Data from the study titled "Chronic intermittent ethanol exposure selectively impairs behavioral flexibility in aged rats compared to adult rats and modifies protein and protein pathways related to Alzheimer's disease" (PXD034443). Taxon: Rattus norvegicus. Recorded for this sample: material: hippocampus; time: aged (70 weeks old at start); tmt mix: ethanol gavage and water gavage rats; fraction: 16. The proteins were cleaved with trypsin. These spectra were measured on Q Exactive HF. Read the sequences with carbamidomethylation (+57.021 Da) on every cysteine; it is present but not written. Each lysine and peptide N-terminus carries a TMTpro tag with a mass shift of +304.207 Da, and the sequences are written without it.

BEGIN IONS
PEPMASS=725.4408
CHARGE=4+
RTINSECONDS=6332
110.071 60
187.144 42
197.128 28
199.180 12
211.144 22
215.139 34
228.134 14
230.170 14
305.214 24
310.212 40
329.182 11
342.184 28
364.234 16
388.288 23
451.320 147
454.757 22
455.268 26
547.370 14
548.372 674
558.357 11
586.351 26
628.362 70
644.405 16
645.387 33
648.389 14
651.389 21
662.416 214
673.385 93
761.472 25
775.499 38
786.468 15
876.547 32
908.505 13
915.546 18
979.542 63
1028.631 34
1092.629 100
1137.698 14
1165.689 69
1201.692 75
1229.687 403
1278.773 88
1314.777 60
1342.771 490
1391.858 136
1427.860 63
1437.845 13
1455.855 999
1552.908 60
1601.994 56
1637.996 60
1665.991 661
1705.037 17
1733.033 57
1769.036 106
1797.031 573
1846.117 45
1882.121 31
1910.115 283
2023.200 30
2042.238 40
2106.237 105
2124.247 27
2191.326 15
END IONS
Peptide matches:
1. ELTLM(ox)ALHIIPLMLLTINPK [99%]
Theoretical neutral mass: 2897.7347 Da; Intensity explained: 93%; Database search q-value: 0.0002; Neutral mass: 2897.734 Da
Marked peaks: 451.320 y1; 548.372 y2; 662.416 y3; 775.499 y4; 876.547 y5; 648.389 b3; 761.472 b4; 908.505 b5; 979.542 b6; 1092.629 b7; 1229.687 b8; 1342.771 b9; 1455.855 b10; 1552.908 b11; 1665.991 b12; 1797.031 b13; 1910.115 b14; 2023.200 b15; 2124.247 b16; 644.405 y3-18; 645.387 y3-17; 915.546 b6-64; 1028.631 b7-64; 1165.689 b8-64; 1278.773 b9-64; 1391.858 b10-64; 1437.845 b10-18; 1601.994 b12-64; 1733.033 b13-64; 1846.117 b14-64; 2106.237 b16-18; 1201.692 a8; 1314.777 a9; 1427.860 a10; 1637.996 a12; 1769.036 a13; 1882.121 a14; 187.144 int(LT-28); 197.128 int(LT-18); 211.144 int(IP); 215.139 int(LT); 228.134 int(IN); 329.182 int(TIN); 342.184 int(PLM); 364.234 int(LHI); 455.268 int(IPLM); 110.071 immonium H; 305.214 tag ion